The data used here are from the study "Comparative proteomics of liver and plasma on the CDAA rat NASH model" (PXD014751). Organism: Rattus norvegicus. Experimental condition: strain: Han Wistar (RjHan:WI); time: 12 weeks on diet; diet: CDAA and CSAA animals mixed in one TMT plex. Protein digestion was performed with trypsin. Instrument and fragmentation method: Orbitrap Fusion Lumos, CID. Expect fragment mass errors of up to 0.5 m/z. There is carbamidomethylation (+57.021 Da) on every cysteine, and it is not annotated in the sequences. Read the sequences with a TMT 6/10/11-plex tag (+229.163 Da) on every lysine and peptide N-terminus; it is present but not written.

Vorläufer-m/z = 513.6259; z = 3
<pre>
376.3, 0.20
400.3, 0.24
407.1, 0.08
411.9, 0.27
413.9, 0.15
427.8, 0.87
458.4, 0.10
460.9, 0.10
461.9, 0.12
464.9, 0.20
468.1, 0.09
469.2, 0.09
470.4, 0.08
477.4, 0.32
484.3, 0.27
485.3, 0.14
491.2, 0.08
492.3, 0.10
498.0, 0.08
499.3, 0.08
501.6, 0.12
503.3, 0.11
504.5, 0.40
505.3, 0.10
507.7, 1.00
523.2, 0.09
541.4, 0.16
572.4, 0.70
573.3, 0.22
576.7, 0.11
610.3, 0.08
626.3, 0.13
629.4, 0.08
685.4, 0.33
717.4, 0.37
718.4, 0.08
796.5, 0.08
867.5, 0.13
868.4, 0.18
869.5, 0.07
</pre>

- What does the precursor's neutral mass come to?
  Result 1537.856 Da; calc: (m/z − 1.00728) × 3.

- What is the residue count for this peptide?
  12 amino acid residues.

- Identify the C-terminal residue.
  R = arginine.

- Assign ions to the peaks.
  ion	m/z
y4	458.4
y5 +N	572.4
y6 +I	685.4
y7²⁺ +H	411.9
b3 +MAA	503.3
b5 +VD	717.4
b6²⁺ +H	427.8
b7²⁺ +I	484.3
b8²⁺ +N	541.4
b9²⁺ +A	576.7
b10²⁺ +V	626.3
precursor-H2O³⁺	507.7
y5 M+1	573.3
b5 M+1	718.4

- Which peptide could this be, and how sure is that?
  MAAVDHINAVLR - 99%

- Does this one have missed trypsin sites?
  No site was missed.

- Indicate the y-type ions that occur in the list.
  y4, y5, y6 and y7.